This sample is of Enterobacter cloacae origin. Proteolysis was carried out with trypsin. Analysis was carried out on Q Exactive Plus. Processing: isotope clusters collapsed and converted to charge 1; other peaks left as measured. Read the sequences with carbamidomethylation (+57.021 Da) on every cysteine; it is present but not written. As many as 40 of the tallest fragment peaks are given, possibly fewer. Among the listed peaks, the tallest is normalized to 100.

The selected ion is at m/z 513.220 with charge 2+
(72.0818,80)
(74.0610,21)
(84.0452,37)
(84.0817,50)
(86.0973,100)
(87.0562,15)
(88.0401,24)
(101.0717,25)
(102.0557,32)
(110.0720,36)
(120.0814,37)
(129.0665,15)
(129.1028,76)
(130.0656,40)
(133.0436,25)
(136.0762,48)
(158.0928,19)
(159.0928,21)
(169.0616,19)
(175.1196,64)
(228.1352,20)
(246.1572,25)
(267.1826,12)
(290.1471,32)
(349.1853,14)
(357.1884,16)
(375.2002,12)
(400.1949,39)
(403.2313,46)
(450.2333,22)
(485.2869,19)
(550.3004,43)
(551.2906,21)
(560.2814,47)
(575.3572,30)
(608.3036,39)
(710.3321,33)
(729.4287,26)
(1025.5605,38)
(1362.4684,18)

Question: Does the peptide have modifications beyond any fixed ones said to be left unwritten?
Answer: No, none to report.

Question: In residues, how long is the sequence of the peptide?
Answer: Number of residues: 8.

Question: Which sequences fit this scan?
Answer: EGECFIDR (very strong)

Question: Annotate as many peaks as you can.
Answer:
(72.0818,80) [unknown]
(74.0610,21) [unknown]
(84.0452,37) [imm. E-H2O]
(84.0817,50) [unknown]
(86.0973,100) [imm. L/I]
(87.0562,15) [unknown]
(88.0401,24) [imm. D]
(101.0717,25) [unknown]
(102.0557,32) [a1]
(110.0720,36) [unknown]
(120.0814,37) [imm. F]
(129.0665,15) [unknown]
(129.1028,76) [unknown]
(130.0656,40) [unknown]
(133.0436,25) [imm. C(cam)]
(136.0762,48) [unknown]
(158.0928,19) [y1-NH3]
(159.0928,21) [unknown]
(169.0616,19) [b2-H2O]
(175.1196,64) [y1]
(228.1352,20) [unknown]
(246.1572,25) [unknown]
(267.1826,12) [unknown]
(290.1471,32) [y2]
(349.1853,14) [unknown]
(357.1884,16) [unknown]
(375.2002,12) [unknown]
(400.1949,39) [unknown]
(403.2313,46) [y3]
(450.2333,22) [unknown]
(485.2869,19) [unknown]
(550.3004,43) [y4]
(551.2906,21) [unknown]
(560.2814,47) [unknown]
(575.3572,30) [unknown]
(608.3036,39) [unknown]
(710.3321,33) [y5]
(729.4287,26) [unknown]
(1025.5605,38) [unknown]
(1362.4684,18) [unknown]

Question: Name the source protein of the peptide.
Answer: tRNA1(Val) (adenine(37)-N6)-methyltransferase (TUM16652_45060, A0ABD0BX27), residues 213 to 220 (other genes whose proteins hold it: 3).

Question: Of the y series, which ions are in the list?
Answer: y1, y2, y3, y4 and y5.

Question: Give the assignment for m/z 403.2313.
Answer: It is y3 at m/z 403.2313: the last 3 residues (IDR), charge 1+.

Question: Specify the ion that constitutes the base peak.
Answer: The annotation at m/z 86.0973 is imm. L/I, which stands for the immonium ion of leucine or isoleucine.